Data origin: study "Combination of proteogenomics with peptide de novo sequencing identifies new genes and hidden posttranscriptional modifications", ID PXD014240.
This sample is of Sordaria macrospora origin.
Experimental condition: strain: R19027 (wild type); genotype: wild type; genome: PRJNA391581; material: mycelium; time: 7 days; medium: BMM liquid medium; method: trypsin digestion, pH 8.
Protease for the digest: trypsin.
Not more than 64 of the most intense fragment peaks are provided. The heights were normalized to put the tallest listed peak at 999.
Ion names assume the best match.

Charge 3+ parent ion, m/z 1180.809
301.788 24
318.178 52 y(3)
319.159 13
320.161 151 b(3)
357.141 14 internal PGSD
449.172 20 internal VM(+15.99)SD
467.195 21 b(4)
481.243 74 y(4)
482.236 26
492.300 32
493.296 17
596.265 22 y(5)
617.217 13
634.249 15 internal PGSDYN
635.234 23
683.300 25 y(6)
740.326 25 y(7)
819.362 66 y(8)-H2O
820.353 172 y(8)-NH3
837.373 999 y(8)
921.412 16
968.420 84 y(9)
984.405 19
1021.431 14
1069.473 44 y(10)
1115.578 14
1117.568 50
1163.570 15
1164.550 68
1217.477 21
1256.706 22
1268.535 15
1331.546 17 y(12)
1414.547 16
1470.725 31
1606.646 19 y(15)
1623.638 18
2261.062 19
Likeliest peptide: GYVM(+15.99)SDWNAQHTTNGAANSGMDM(+15.99)TMPGSDYNGK
Conf.: low
Next best: GYVM(+15.99)SDWNAQHTTNGAANSGM(+15.99)DMTMPGSDYNGK (very low); GYVMSDWNAQHTTNGAANSGM(+15.99)DM(+15.99)TMPGSDYNGK (very low)
Too few site-determining ions to place the modification firmly.
Protein's organism: Sordaria macrospora